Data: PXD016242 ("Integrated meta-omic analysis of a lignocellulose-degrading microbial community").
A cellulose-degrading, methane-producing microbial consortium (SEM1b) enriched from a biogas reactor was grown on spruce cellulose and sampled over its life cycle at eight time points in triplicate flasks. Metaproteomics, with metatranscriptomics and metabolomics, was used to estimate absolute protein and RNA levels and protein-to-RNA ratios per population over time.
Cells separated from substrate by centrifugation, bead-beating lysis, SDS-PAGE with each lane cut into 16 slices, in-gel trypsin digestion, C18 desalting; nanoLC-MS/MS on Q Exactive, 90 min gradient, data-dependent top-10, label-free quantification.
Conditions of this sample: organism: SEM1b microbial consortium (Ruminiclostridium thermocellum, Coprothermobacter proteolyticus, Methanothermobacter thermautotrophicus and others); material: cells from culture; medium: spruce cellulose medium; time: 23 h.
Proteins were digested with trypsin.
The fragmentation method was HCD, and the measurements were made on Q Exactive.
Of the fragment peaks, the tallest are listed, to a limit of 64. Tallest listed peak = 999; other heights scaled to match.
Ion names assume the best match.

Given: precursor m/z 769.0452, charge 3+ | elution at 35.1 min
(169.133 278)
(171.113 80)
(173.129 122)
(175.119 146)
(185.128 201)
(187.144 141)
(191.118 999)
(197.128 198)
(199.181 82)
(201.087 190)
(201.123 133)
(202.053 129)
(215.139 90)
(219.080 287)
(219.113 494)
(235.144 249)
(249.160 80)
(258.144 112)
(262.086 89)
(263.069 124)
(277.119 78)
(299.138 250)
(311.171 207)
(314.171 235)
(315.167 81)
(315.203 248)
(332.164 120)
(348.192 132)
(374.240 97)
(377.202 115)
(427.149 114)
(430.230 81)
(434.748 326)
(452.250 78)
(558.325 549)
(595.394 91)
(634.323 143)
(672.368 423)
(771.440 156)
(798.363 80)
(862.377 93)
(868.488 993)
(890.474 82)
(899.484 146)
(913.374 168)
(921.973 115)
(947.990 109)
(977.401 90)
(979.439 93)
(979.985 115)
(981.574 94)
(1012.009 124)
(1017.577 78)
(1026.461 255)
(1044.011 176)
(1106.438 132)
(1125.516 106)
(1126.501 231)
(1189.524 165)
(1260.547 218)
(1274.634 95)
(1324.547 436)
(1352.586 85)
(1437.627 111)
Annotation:
374.240,y4
558.325,y6
672.368,y7
771.440,y8
868.488,y9
434.748,y9^2
981.574,y10
921.973,y18^2
1044.011,y20^2
219.113,b2
1324.547,b12
1437.627,b13
1012.009,y20-64^2
1260.547,b12-64
191.118,a2
169.133,int(PV-28)
171.113,int(GL)
197.128,int(PV)
277.119,int(FE)
311.171,int(PVN)
315.167,int(SGGL)
Sequences that fit: {"AFEDGM[+15.9949]TRIDGDIPVNPSGGLK": "high"}
Modified residues: oxidation on M6 | Formula: C98H157N27O35S | Theoretical neutral mass: 2304.1056 Da | Share of listed intensity explained: 51% | Backbone bonds with an ion: 8 of 21 | Protein match: Acetyl-CoA acetyltransferase (MTH_793, O26884) | Species: Methanothermobacter thermautotrophicus | Precursor neutral mass: 2304.114 Da | Order not fixed by the main ion series: A1-F2, E3-D4, G5-D12, P17-S18, G19-K22